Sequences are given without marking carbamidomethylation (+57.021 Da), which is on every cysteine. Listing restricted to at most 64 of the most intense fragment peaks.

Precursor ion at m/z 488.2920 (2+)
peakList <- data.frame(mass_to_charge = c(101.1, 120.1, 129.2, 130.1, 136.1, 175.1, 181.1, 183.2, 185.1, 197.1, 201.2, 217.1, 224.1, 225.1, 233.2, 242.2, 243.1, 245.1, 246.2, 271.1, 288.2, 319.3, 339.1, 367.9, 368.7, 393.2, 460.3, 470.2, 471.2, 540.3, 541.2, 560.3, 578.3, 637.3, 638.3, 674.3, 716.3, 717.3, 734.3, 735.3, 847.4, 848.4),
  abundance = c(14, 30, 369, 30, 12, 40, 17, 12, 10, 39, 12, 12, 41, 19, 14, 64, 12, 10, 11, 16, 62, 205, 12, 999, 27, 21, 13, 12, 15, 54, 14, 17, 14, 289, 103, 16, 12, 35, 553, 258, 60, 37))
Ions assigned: 175.1: y1 | 246.2: y2 | 393.2: y3 | 540.3: y4 | 637.3: y5 | 319.3: y5++ | 734.3: y6 | 367.9: y6++ | 847.4: y7 | 242.2: b2 | 717.3: y6-NH3 | 224.1: b2-H2O | 120.1: imm. F | 541.2: y4 13C | 638.3: y5 13C | 735.3: y6 13C | 848.4: y7 13C
Top hit: KLPPFFAR
Confidence in the match: confident, 99%
Not ruled out: -
Mods: none | Chemical formula: C49H74N12O9 | Monoisotopic mass: 974.5702 Da | Matched intensity: 78% | Protein match: Titin (TTN, Q8WZ42) | Protein positions: 8040-8047 | Observed mass: 974.569 Da | Residues whose order the peaks leave open: none

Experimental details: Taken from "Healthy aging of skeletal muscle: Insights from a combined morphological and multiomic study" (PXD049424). The sample material stems from Homo sapiens. Sample conditions: material: skeletal muscle biopsy; clinical group: healthy (no neuromuscular disorder); extract: whole tissue protein lysate, tryptic digest. Peptides were generated by digestion with trypsin. MS/MS on Orbitrap Fusion Lumos, fragmentation by HCD. Expect fragment mass errors of up to 0.5 m/z.